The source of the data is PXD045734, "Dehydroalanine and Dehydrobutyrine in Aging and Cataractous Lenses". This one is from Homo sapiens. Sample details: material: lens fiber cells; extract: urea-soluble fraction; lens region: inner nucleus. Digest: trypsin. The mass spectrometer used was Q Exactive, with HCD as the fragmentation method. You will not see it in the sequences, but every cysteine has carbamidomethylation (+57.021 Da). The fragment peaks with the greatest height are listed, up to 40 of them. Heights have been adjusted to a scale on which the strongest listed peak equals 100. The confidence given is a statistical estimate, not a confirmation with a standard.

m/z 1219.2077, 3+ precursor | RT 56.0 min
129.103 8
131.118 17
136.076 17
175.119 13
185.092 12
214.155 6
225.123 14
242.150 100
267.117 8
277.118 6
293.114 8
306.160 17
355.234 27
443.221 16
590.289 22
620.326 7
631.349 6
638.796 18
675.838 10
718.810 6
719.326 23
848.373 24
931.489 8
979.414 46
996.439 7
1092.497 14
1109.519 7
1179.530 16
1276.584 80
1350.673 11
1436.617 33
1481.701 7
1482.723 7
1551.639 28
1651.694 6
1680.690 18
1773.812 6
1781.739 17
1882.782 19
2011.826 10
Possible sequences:
* IQIFEKGDFSGQMYETTEDCPSIMEQ(+0.98)FHMR	99%
PTMs: deamidation on Q26 | Molecular formula: C158H235N39O53S4 | Monoisotopic mass: 3654.5775 Da | Explained intensity: 91% | Bonds covered: 22 of 29 | Taxon: Homo sapiens
Fragment annotation:
| m/z | ion |
|---|---|
| 175.12 | y1 |
| 306.16 | y2 |
| 443.22 | y3 |
| 590.29 | y4 |
| 719.33 | y5 |
| 848.37 | y6 |
| 979.41 | y7 |
| 1092.50 | y8 |
| 1179.53 | y9 |
| 1276.58 | y10 |
| 638.80 | y10 2+ |
| 1436.62 | y11 |
| 718.81 | y11 2+ |
| 1551.64 | y12 |
| 1680.69 | y13 |
| 1781.74 | y14 |
| 1882.78 | y15 |
| 2011.83 | y16 |
| 242.15 | b2 |
| 355.23 | b3 |
| 631.35 | b5 |
| 931.49 | b8 |
| 1350.67 | b12 |
| 675.84 | b12 2+ |
| 1481.70 | b13 |
| 1773.81 | b15 |
| 225.12 | b2-NH3 |
| 214.16 | a2 |
| 185.09 | internal PS |
| 277.12 | internal FE |
| 293.11 | internal YE |
| 136.08 | immonium Y |